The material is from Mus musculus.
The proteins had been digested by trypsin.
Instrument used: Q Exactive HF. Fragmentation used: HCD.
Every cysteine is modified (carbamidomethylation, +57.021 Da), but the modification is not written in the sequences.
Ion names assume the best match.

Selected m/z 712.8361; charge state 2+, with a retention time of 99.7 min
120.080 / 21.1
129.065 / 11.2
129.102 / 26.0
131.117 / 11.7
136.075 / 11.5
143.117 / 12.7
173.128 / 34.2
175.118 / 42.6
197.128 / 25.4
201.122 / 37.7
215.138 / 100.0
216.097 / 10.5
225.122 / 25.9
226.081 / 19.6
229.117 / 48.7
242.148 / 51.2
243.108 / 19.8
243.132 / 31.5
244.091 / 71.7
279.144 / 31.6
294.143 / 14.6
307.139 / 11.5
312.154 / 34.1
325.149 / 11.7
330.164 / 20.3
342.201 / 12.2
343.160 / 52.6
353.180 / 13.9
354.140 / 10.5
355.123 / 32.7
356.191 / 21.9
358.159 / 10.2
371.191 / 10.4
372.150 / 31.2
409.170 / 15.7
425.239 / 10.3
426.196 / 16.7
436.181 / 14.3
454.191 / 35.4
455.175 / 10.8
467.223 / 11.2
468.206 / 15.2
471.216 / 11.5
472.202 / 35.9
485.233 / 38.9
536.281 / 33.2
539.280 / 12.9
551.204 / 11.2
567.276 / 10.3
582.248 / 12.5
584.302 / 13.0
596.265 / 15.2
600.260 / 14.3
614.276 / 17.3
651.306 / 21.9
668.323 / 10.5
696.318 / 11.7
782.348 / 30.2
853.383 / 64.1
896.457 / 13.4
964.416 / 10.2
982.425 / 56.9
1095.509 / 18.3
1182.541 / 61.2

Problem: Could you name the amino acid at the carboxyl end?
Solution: R (arginine).

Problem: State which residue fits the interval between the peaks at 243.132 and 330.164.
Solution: For a gap of 87.032, the match is serine (S), with residue mass 87.032.

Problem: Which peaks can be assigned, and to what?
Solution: y1 = 175.12 | y4 = 536.28 | y5 = 651.31 | y6 = 782.35 | y7 = 853.38 | y8 = 982.43 | y9 = 1095.51 | y10 = 1182.54 | b2 = 243.13 | b3 = 330.16 | y8-H2O = 964.42 | b2-H2O = 225.12 | b3-H2O = 312.15 | b4-H2O = 425.24 | a2 = 215.14 | immonium F = 120.08

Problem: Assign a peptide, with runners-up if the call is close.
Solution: EISLEAMDFVDR
Estimated confidence: secure, 99%
Other candidates: none close

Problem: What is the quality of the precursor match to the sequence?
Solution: Calculated m/z 712.8399 implies an error of -5.4 ppm.

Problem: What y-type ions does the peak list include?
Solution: y1, y4, y5, y6, y7, y8, y9 and y10.

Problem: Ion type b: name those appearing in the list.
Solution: b2 and b3.

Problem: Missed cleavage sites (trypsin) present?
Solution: None were missed.